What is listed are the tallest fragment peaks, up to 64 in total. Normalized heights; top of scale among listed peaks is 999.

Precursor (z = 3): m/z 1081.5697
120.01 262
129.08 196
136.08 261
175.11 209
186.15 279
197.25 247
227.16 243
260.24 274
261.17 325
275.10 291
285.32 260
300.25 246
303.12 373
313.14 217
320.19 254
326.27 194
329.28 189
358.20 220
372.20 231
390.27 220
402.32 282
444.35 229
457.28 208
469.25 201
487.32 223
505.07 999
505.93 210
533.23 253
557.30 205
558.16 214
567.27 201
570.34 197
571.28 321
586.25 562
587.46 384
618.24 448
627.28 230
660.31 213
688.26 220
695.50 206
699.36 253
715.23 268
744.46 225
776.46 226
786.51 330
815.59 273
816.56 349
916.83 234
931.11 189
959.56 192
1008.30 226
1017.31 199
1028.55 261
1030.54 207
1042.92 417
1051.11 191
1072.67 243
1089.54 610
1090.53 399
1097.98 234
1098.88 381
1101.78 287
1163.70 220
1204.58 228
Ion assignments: 120.01 = Imm-F, 175.11 = y1, 275.10 = a2, 303.12 = b2, 358.20 = y3-NH3, 372.20 = b3-H2O, 390.27 = b3, 505.07 = b4, 505.93 = b4 13C, 586.25 = y5, 618.24 = b5, 699.36 = b6-H2O, 1017.31 = b20++, 1030.54 = b9, 1042.92 = y20++, 1163.70 = y22++
Peptide call: [+26.0157]-EFSDIVSLLQPVAGAHSAIAHFLQVPNAER
P(correct): 40%
Alternative assignments: something unlisted [60%]
Precursor neutral mass: 3241.687 Da

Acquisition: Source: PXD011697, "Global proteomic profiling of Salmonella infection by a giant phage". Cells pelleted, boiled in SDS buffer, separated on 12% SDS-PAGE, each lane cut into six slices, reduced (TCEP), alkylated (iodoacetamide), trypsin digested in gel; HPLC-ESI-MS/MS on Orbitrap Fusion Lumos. The proteins had been digested by trypsin. The experiment used Orbitrap Fusion Lumos as its mass spectrometer. MS2 resolution: low (0.5 m/z tolerance).